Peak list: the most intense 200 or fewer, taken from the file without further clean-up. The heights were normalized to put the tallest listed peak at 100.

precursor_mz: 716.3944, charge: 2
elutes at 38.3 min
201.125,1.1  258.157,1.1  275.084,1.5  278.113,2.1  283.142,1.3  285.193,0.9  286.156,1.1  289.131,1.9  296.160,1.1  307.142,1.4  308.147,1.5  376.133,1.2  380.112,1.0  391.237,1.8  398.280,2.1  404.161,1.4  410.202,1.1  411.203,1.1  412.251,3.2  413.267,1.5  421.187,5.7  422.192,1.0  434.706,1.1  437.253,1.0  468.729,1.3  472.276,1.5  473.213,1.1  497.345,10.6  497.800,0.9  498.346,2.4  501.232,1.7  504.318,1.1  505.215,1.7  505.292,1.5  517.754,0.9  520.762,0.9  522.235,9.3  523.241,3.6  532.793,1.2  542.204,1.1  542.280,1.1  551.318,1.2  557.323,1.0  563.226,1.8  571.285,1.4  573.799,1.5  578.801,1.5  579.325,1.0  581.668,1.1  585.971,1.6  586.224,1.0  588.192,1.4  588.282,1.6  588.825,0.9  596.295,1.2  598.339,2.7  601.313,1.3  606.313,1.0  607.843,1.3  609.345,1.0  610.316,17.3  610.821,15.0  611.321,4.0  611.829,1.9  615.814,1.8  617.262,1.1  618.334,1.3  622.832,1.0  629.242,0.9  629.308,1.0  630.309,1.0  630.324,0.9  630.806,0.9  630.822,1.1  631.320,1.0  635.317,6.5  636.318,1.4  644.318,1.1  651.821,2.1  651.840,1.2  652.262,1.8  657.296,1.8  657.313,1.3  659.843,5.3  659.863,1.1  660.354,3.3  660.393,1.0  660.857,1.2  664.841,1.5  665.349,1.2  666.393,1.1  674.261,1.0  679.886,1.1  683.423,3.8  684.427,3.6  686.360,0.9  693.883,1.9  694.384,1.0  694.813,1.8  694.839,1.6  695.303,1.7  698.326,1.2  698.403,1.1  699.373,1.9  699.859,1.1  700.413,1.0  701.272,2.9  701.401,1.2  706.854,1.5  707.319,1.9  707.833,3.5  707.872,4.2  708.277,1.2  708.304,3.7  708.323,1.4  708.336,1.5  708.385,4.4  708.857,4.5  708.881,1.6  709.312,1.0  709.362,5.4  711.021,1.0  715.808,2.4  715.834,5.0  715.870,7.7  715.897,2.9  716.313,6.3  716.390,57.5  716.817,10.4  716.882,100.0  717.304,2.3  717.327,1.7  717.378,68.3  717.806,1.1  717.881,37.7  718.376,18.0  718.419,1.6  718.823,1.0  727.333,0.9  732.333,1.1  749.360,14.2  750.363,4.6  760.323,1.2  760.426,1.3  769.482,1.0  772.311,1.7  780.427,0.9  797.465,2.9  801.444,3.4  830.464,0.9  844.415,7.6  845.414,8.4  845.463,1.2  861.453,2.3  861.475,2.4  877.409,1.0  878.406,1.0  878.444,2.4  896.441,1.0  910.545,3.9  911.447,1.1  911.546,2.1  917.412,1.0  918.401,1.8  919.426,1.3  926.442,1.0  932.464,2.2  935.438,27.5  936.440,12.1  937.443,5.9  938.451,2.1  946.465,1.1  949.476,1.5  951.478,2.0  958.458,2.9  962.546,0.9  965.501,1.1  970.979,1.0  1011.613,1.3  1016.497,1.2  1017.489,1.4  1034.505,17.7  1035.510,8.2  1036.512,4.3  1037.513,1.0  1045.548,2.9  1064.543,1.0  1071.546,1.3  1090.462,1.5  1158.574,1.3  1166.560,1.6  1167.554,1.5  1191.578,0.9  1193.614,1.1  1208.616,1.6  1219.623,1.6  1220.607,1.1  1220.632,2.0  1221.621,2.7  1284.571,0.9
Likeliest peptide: LVK[+57.0215]VWNLTNC[+57.0215]K
Certainty: 90%
Other possibilities: n/a
Mods: carbamidomethylation on K3 and carbamidomethylation on C10; Chemical formula: C64H106N18O17S; Precursor mass error: +2.7 ppm; Cleavages seen: 9 of 10; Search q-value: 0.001; Precursor neutral mass: 1430.774 Da; Residues the ladder does not order: C10-K11
Ions assigned:
internal VK[+57.0215]: 285.193
internal VW: 286.156
y2-H2O: 289.131
y2: 307.142
b3: 398.280
y3-NH3: 404.161
y3: 421.187
y3+i: 422.192
b4: 497.345
b4+i: 498.346
y8²⁺: 517.754
y4: 522.235
y4+i: 523.241
y9-H2O²⁺: 601.313
y9²⁺: 610.316
y9²⁺+i: 610.821
y9²⁺+2i: 611.321
y5: 635.317
y5+i: 636.318
y10²⁺: 659.843
b5-NH3: 666.393
b5: 683.423
prec-NH3²⁺: 707.872
prec²⁺: 716.390
y6-NH3: 732.333
y6: 749.360
y6+i: 750.363
b6: 797.465
b7: 910.545
b7+i: 911.546
y7: 935.438
y7+i: 936.440
y7+2i: 937.443
y7+3i: 938.451
y8-H2O: 1016.497
y8-NH3: 1017.489
y8: 1034.505
y8+i: 1035.510
y8+2i: 1036.512
y8+3i: 1037.513
y9: 1219.623
y9+i: 1220.632

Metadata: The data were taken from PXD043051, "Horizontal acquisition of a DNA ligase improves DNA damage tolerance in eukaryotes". This sample is of Adineta vaga origin. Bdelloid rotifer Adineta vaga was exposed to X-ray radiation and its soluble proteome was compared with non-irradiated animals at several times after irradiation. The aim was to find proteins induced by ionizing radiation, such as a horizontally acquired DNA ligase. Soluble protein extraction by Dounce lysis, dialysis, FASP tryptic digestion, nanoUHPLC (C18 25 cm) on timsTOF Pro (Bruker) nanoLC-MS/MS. The sample: material: whole animal soluble protein extract. Proteins were proteolysed with trypsin. Measured on timsTOF Pro.